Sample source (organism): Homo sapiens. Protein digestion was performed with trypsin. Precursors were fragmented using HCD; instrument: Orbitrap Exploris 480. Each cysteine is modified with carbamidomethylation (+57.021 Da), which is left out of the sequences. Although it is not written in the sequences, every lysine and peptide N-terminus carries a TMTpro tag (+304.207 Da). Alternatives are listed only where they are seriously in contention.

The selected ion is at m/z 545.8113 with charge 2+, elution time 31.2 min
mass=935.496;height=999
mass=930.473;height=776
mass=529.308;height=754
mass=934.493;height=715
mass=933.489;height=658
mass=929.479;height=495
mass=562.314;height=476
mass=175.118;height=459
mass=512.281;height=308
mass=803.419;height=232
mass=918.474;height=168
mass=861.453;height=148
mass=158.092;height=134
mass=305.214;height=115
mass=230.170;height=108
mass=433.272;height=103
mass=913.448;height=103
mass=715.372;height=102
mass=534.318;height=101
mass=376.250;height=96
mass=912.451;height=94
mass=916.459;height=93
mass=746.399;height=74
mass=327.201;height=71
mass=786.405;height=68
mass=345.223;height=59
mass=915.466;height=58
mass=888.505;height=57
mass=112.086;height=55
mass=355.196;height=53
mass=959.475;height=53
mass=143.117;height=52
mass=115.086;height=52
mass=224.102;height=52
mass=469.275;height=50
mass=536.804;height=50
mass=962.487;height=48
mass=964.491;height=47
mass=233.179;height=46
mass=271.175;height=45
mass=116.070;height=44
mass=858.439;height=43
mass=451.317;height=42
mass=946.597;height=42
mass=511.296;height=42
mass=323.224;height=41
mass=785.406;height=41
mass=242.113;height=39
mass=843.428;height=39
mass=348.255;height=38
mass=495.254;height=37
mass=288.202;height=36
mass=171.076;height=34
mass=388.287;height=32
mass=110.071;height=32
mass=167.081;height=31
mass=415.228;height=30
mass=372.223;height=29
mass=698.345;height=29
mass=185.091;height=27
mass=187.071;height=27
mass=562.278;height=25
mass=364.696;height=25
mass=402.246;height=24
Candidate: AGEPSGLR
Assignment confidence: 99%
Modifications: only the fixed ones | Calculated monoisotopic mass: 1089.6103 Da | Mass error: -2.1 ppm | Share of listed intensity explained: 39% | Bonds covered: 6 of 7 | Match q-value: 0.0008 | From protein: Coatomer subunit zeta-2 (COPZ2, Q9P299) | Location: 30-37 | Protein's organism: Homo sapiens | Residues whose order the peaks leave open: P4-S5
Peaks accounted for:
175.12 y_1
288.20 y_2
345.22 y_3
529.31 y_5
715.37 y_7
376.25 b_1
433.27 b_2
562.31 b_3
746.40 b_5
803.42 b_6
158.09 y_1-NH3
271.18 y_2-NH3
415.23 y_4-NH3
511.30 y_5-H2O
512.28 y_5-NH3
698.35 y_7-NH3
785.41 b_6-H2O
348.26 a_1
534.32 a_3
536.80 p-H2O++
224.10 PSG-H2O internal
242.11 PSG internal
355.20 PSGL internal
112.09 immonium R-NH3
305.21 whole tag